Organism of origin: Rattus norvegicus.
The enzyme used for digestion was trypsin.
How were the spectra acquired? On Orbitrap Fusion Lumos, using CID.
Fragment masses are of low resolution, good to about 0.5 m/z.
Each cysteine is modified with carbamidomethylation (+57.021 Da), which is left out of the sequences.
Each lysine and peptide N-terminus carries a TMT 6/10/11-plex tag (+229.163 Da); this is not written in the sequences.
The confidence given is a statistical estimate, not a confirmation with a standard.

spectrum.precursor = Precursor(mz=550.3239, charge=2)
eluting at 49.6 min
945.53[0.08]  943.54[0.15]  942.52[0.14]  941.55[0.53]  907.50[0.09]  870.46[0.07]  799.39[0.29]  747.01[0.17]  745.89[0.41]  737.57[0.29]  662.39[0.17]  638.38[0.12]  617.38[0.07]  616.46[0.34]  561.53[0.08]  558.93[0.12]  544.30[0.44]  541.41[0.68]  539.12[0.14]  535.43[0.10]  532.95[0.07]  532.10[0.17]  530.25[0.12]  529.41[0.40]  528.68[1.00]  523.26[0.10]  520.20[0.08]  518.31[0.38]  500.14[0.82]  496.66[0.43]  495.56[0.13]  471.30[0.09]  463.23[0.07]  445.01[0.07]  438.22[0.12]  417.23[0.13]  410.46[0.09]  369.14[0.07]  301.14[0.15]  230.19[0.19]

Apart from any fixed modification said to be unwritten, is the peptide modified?
No modification to report.

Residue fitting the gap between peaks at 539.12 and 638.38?
Difference 99.26, in line with valine (V) (residue mass 99.07).

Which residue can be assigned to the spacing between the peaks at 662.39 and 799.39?
The spacing of 137.00 matches histidine (H), whose residue mass is 137.06.

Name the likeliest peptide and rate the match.
AHTVVTSR
Match confidence: 99%

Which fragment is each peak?
  301.14 b1
  369.14 b5++
  438.22 b2
  463.23 b7++
  539.12 b3
  541.41 precursor-H2O++
  544.30 y5-NH3
  638.38 b4
  662.39 y6
  799.39 y7
  907.50 b7-H2O

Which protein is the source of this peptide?
Inter alpha-trypsin inhibitor, heavy chain 4 (Itih4, F7EYF5), residues 49 to 56.

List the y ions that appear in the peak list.
y6 and y7.